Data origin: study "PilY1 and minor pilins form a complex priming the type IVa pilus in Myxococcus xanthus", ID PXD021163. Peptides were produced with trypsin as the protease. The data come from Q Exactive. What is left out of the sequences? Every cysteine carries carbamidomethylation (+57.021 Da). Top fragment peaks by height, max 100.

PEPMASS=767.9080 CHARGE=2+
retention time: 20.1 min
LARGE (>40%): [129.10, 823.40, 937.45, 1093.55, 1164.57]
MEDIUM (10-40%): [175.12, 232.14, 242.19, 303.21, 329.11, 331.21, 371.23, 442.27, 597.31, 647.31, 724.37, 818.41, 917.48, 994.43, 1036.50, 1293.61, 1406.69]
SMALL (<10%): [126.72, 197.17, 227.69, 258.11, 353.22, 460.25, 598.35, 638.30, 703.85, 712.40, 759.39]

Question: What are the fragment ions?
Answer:
y1: 175.12
y2: 232.14
y3: 331.21
y4: 460.25
y5: 597.31
y7: 823.40
y8: 937.45
y9: 1036.50
y10: 1093.55
y11: 1164.57
y12: 1293.61
y12^2: 647.31
y13: 1406.69
y13^2: 703.85
b2: 242.19
b3: 371.23
b4: 442.27
b6: 598.35
b7: 712.40
y12-H2O^2: 638.30
b3-H2O: 353.22
precursor-NH3^2: 759.39
int(EAG): 258.11

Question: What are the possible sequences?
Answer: KLEAGVNPEHEVGR
Assignment confidence: 0.90